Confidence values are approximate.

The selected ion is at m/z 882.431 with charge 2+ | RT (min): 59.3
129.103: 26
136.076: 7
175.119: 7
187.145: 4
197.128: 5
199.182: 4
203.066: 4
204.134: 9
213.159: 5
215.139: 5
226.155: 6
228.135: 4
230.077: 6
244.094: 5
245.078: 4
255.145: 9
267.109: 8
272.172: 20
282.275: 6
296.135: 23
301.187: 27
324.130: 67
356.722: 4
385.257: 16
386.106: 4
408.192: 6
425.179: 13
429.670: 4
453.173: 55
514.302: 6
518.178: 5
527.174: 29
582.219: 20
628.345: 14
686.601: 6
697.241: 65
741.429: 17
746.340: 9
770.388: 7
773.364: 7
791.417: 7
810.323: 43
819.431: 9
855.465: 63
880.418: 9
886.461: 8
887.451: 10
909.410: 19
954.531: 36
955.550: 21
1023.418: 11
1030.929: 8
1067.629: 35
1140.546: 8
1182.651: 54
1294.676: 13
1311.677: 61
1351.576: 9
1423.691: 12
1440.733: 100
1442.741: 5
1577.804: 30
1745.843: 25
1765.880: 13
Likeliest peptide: [Formyl]-SAHEEDLVNLNELPR 85%
Modified residues: formylation on the N-terminus; Monoisotopic mass: 1762.8486 Da; Intensity explained: 72%; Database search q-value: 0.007; Protein match: NADH dehydrogenase [ubiquinone] iron-sulfur protein 3, mitochondrial (ALI1, A0A1D8PJ73); Position in protein: 28-42; Taxon: Candida albicans; Residues the ladder does not order: S1-A2
Fragment assignments:
129.103: 26 unassigned
136.076: 7 unassigned
175.119: 7 y(1)
187.145: 4 unassigned
197.128: 5 unassigned
199.182: 4 unassigned
203.066: 4 unassigned
204.134: 9 unassigned
213.159: 5 int LV
215.139: 5 unassigned
226.155: 6 unassigned
228.135: 4 int NL
230.077: 6 unassigned
244.094: 5 int NE
245.078: 4 int ED
255.145: 9 y(2)-NH3
267.109: 8 int HE
272.172: 20 y(2)
282.275: 6 unassigned
296.135: 23 a(3)
301.187: 27 unassigned
324.130: 67 b(3)
356.722: 4 unassigned
385.257: 16 y(3)
386.106: 4 unassigned
408.192: 6 unassigned
425.179: 13 a(4)
429.670: 4 unassigned
453.173: 55 b(4)
514.302: 6 y(4)
518.178: 5 unassigned
527.174: 29 unassigned
582.219: 20 b(5)
628.345: 14 y(5)
686.601: 6 unassigned
697.241: 65 b(6)
741.429: 17 y(6)
746.340: 9 unassigned
770.388: 7 unassigned
773.364: 7 unassigned
791.417: 7 unassigned
810.323: 43 b(7)
819.431: 9 unassigned
855.465: 63 y(7)
880.418: 9 unassigned
886.461: 8 unassigned
887.451: 10 unassigned
909.410: 19 b(8)
954.531: 36 y(8)
955.550: 21 unassigned
1023.418: 11 b(9)
1030.929: 8 unassigned
1067.629: 35 y(9)
1140.546: 8 unassigned
1182.651: 54 y(10)
1294.676: 13 y(11)-NH3
1311.677: 61 y(11)
1351.576: 9 unassigned
1423.691: 12 y(12)-NH3
1440.733: 100 y(12)
1442.741: 5 unassigned
1577.804: 30 y(13)
1745.843: 25 unassigned
1765.880: 13 unassigned

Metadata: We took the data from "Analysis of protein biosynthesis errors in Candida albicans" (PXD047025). Derived from Candida albicans. The sample: strain: T0; genotype: wild type; material: cells; medium: YPD; time: exponential phase (OD 1.0-1.5). Cleavage enzyme: trypsin. Tandem mass spectra were obtained on Q Exactive.